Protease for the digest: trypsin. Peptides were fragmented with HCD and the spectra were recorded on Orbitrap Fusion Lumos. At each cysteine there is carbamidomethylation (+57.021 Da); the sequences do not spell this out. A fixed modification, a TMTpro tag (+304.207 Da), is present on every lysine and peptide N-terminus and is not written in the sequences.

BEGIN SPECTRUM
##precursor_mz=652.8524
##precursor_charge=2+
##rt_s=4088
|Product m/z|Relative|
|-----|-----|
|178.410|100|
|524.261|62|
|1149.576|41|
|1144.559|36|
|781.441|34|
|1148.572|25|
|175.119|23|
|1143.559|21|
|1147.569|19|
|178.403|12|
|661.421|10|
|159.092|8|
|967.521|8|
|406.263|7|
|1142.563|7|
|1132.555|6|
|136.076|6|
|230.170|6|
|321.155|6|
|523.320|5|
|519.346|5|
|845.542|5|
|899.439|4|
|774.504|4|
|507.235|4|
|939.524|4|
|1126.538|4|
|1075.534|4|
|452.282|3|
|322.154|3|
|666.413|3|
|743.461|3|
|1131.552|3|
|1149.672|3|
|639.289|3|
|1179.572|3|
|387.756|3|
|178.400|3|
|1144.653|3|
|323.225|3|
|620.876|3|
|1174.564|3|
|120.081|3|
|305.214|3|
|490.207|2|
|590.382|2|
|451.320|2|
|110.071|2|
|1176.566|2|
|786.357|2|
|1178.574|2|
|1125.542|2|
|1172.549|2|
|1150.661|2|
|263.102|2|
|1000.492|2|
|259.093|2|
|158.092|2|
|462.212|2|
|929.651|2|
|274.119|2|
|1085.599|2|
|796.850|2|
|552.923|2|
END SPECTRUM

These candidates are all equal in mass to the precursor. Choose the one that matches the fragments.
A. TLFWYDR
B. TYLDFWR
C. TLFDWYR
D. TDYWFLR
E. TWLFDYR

C (TLFDWYR).

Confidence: 99%
Fragment matches:
175.119 y1
524.261 y3
639.289 y4
786.357 y5
899.439 y6
406.263 b1
519.346 b2
666.413 b3
781.441 b4
967.521 b5
158.092 y1-17
321.155 y2-17
507.235 y3-17
939.524 a5
120.081 imm. F
136.076 imm. Y
159.092 imm. W
305.214 cleaved tag